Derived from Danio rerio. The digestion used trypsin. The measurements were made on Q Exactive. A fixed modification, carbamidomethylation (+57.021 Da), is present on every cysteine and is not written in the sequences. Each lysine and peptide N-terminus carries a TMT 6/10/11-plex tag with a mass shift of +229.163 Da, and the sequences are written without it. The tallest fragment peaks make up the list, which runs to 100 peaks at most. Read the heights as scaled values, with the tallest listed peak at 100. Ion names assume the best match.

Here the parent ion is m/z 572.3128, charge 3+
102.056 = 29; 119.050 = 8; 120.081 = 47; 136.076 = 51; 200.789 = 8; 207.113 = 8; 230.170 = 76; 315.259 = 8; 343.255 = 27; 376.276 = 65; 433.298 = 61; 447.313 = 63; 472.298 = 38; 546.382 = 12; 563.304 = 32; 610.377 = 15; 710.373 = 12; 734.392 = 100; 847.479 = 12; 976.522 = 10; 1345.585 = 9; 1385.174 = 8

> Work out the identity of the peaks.
376.28 [y1 +K], 447.31 [y2 +A], 610.38 [y3 +Y], 343.26 [b1 +I], 472.30 [b2 +E], 734.39 [b4 +FD], 847.48 [b5 +L], 976.52 [b6 +E], 315.26 [a1], 102.06 [immonium E], 120.08 [immonium F], 136.08 [immonium Y], 230.17 [cleaved tag]

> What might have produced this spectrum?
IEFDLEEYAK (confident, 99%)

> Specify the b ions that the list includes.
b1, b2, b4, b5 and b6.

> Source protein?
Cytosolic non-specific dipeptidase isoform X1 (cndp2, A0AC58HXJ6), residues 280 to 289.